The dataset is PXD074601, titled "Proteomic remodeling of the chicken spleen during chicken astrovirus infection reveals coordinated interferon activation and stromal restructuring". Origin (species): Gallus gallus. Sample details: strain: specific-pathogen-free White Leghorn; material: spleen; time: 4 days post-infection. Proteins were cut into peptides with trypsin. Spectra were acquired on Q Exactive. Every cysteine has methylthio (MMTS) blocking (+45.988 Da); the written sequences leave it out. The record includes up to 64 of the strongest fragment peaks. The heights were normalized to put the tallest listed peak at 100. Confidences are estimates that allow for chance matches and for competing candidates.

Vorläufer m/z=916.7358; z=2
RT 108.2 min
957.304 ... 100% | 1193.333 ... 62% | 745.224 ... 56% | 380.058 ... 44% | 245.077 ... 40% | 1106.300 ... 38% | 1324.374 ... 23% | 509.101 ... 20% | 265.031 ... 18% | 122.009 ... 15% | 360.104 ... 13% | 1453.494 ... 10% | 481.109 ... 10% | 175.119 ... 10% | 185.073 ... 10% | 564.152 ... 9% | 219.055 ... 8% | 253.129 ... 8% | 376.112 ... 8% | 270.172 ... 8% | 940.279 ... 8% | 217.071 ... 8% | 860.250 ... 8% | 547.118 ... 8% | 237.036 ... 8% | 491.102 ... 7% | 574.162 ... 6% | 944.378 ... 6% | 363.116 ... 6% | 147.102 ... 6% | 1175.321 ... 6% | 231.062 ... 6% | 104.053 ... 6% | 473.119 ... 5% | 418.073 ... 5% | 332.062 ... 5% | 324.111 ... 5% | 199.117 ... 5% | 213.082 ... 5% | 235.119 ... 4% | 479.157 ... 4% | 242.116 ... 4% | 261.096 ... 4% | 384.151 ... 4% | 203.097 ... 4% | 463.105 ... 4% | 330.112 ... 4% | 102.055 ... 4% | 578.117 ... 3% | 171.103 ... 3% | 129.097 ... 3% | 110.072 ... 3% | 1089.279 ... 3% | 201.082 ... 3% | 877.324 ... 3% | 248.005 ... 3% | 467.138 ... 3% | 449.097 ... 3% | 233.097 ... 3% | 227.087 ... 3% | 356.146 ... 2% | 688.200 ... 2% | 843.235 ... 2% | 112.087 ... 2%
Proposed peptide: CDDEMSCPDGNTCCR (prob. 99%)
Modified residues: only the fixed ones | Explained intensity: 73% | Source protein: Granulin precursor (A0A8V0ZVA9) | Protein positions: 180-194 | Protein's organism: Gallus gallus
Fragment annotation: 102.055: immonium E, 104.053: immonium M, 112.087: immonium R-17, 122.009: a1, 175.119: y1, 231.062: internal DD, 237.036: a2, 245.077: internal DE, 265.031: b2, 360.104: internal DDE, 380.058: b3, 384.151: internal PDGN, 479.157: y8^2, 481.109: a4, 509.101: b4, 574.162: y4, 688.200: y5, 745.224: y6, 860.250: y7, 940.279: y8-17, 957.304: y8, 1089.279: y9-17, 1106.300: y9, 1175.321: y10-18, 1193.333: y10, 1324.374: y11